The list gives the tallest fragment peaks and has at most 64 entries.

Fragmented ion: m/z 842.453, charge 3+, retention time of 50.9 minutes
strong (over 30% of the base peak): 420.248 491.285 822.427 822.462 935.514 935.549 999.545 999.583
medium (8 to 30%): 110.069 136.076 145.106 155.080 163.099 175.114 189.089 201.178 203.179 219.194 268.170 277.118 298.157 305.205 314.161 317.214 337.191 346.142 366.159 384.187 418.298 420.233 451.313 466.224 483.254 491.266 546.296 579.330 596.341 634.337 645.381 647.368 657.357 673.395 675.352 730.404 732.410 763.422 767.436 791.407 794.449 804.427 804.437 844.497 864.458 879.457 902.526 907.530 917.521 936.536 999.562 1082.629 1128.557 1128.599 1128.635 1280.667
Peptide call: (+304.21)-DAPSFLFESVEPGLSVSNIGR
Certainty: probable
PTMs: an iTRAQ 8-plex tag on the N-terminus | Elemental formula: C106[13C]7H177N28[15N]O36 | Monoisotopic mass: 2524.3116 Da | Share of listed intensity explained: 25% | Order not shown by the fragments: P3-S4, F7-V10, P12-L14, S15-V16, S17-R21
Explained peaks: [(546.296, "y(5)"), (732.410, "y(7)"), (999.562, "y(10)"), (1128.599, "y(11)"), (420.233, "b(1)"), (491.285, "b(2)"), (675.352, "b(4)"), (822.427, "b(5)"), (935.514, "b(6)"), (657.357, "b(4)-H2O"), (804.427, "b(5)-H2O"), (917.521, "b(6)-H2O"), (1280.667, "b(9)-H2O"), (647.368, "a(4)")]

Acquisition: Derived from Arachis hypogaea. Sample details: run type: fraction series; material: shell; extract: high-pH reversed-phase peptide fraction; itraq channels: mixed treatment conditions. Digestion was done with trypsin. Acquired on TripleTOF 5600.